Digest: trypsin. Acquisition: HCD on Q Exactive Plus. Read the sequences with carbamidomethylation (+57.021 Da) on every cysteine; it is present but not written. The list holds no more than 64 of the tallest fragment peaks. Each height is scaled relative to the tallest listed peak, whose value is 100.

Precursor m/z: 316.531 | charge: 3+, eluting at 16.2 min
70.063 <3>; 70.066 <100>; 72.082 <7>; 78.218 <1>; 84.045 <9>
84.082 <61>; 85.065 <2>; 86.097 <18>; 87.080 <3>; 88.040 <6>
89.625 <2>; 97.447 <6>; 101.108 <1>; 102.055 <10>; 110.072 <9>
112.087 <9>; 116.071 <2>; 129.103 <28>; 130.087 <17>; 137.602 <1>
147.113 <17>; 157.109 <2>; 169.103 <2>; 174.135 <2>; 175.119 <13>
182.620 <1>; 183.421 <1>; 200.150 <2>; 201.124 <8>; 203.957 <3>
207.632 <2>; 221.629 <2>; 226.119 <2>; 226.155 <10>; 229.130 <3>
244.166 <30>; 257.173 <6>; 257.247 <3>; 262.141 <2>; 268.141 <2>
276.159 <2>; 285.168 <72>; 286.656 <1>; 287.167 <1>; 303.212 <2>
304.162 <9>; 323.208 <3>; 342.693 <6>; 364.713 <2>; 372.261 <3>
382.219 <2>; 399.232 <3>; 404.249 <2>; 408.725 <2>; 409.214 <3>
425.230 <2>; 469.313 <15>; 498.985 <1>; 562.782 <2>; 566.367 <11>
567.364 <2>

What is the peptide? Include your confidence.
RQPPPKPK
Certainty: 0.99

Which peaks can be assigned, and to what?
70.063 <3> unassigned; 70.066 <100> P immonium; 72.082 <7> unassigned; 78.218 <1> unassigned; 84.045 <9> Q-NH3 immonium
84.082 <61> K-NH3 immonium; 85.065 <2> unassigned; 86.097 <18> unassigned; 87.080 <3> unassigned; 88.040 <6> unassigned
89.625 <2> unassigned; 97.447 <6> unassigned; 101.108 <1> K immonium; 102.055 <10> unassigned; 110.072 <9> unassigned
112.087 <9> R-NH3 immonium; 116.071 <2> unassigned; 129.103 <28> y1-H2O; 130.087 <17> y1-NH3; 137.602 <1> unassigned
147.113 <17> y1; 157.109 <2> unassigned; 169.103 <2> unassigned; 174.135 <2> unassigned; 175.119 <13> unassigned
182.620 <1> unassigned; 183.421 <1> unassigned; 200.150 <2> unassigned; 201.124 <8> unassigned; 203.957 <3> unassigned
207.632 <2> unassigned; 221.629 <2> unassigned; 226.119 <2> QP internal; 226.155 <10> y2-H2O; 229.130 <3> unassigned
244.166 <30> y2; 257.173 <6> a2; 257.247 <3> unassigned; 262.141 <2> unassigned; 268.141 <2> b2-NH3
276.159 <2> unassigned; 285.168 <72> b2; 286.656 <1> unassigned; 287.167 <1> unassigned; 303.212 <2> unassigned
304.162 <9> unassigned; 323.208 <3> PPK internal; 342.693 <6> unassigned; 364.713 <2> unassigned; 372.261 <3> y3
382.219 <2> b3; 399.232 <3> unassigned; 404.249 <2> unassigned; 408.725 <2> unassigned; 409.214 <3> unassigned
425.230 <2> unassigned; 469.313 <15> y4; 498.985 <1> unassigned; 562.782 <2> unassigned; 566.367 <11> y5
567.364 <2> unassigned

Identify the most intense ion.
What appears at m/z 70.066 is P immonium, namely the immonium ion of proline.

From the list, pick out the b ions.
b2 and b3.

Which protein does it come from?
Neuronal tyrosine-phosphorylated phosphoinositide-3-kinase adapter 2 (Nyap2, Q8BM65), residues 137 to 144.